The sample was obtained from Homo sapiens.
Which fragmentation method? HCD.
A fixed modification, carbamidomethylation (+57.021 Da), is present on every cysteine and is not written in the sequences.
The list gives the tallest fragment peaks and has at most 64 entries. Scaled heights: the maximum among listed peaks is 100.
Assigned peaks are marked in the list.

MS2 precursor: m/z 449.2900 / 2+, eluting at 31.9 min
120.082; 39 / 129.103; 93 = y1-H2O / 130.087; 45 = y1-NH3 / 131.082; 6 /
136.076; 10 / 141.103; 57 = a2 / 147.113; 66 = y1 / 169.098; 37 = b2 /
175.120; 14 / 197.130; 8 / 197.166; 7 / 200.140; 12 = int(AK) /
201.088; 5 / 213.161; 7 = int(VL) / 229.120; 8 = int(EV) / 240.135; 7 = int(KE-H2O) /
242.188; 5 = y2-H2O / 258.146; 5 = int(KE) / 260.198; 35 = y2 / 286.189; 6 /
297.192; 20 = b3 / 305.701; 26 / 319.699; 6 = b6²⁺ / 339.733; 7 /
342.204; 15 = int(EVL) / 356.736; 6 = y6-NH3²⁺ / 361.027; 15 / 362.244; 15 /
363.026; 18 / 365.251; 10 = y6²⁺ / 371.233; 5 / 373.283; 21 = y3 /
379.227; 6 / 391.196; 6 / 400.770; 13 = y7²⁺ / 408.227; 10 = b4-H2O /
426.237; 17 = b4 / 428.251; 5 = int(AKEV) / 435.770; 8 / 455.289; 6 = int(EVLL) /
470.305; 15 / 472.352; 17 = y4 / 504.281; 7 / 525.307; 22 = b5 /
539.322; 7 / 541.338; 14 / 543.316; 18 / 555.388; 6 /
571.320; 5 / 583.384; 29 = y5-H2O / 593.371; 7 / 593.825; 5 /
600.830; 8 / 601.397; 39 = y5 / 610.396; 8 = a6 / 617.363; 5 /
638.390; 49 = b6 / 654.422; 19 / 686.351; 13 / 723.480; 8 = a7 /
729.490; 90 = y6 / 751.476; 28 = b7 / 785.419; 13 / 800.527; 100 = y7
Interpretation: PAKEVLLK
Estimated confidence: 0.90
Modifications: none | Theoretical neutral mass: 896.5695 Da | Precursor mass error: -4.5 ppm | Share of listed intensity explained: 72% | Taxon: Homo sapiens | Observed mass: 896.565 Da | Order not shown by the fragments: none